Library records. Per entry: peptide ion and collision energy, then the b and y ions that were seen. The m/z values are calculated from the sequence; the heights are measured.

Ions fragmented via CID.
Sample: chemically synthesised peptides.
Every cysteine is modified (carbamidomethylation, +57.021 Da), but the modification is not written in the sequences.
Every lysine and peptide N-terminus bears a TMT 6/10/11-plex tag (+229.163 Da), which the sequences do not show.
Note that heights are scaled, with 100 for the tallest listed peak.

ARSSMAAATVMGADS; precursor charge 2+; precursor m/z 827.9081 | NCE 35
1. 775.387;100 = b_14 2+
2. 682.355;23 = b_12 2+
3. 588.324;20 = b_10 2+
4. 717.873;18 = b_13 2+
5. 653.844;14 = b_11 2+
6. 579.244;12 = y_6
7. 1175.640;12 = b_10
8. 538.790;10 = b_9 2+
9. 975.524;5 = b_8
10. 480.176;4 = y_5
11. 904.487;4 = b_7
12. 1076.572;4 = b_9
13. 488.266;3 = b_8 2+
14. 762.413;3 = b_5
15. 452.747;2 = b_7 2+
16. 680.292;2 = y_7
17. 1306.681;2 = b_11
18. 301.207;1 = b_1
19. 457.308;1 = b_2
20. 631.372;1 = b_4
21. 751.329;1 = y_8
22. 833.450;1 = b_6

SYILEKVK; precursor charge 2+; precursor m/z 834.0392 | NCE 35
1. 593.350;100 = b_3
2. 706.434;90 = b_4
3. 1074.729;87 = y_5
4. 376.276;83 = y_1
5. 961.645;83 = y_4
6. 480.266;78 = b_2
7. 675.942;73 = y_7 2+
8. 1291.803;63 = b_7
9. 475.344;43 = y_2
10. 1192.734;43 = b_6
11. 596.871;38 = b_6 2+
12. 646.405;37 = b_7 2+
13. 1187.813;32 = y_6
14. 1350.876;24 = y_7
15. 317.202;23 = b_1
16. 481.326;23 = y_4 2+
17. 537.868;22 = y_5 2+
18. 594.410;20 = y_6 2+

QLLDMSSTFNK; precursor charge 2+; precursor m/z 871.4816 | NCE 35
1. 699.424;100 = b_4
2. 1043.539;66 = y_7
3. 1158.566;25 = y_8
4. 358.229;24 = b_1
5. 1271.650;22 = y_9
6. 471.313;21 = b_2
7. 1384.734;21 = y_10
8. 912.499;20 = y_6
9. 584.397;18 = b_3
10. 830.464;18 = b_5
11. 376.276;15 = y_1
12. 825.467;14 = y_5
13. 738.435;11 = y_4
14. 637.387;10 = y_3
15. 490.319;9 = y_2
16. 917.496;9 = b_6
17. 1366.687;9 = b_10
18. 692.871;4 = y_10 2+
19. 1004.528;4 = b_7
20. 1105.576;4 = b_8
21. 1252.645;3 = b_9
22. 636.329;2 = y_9 2+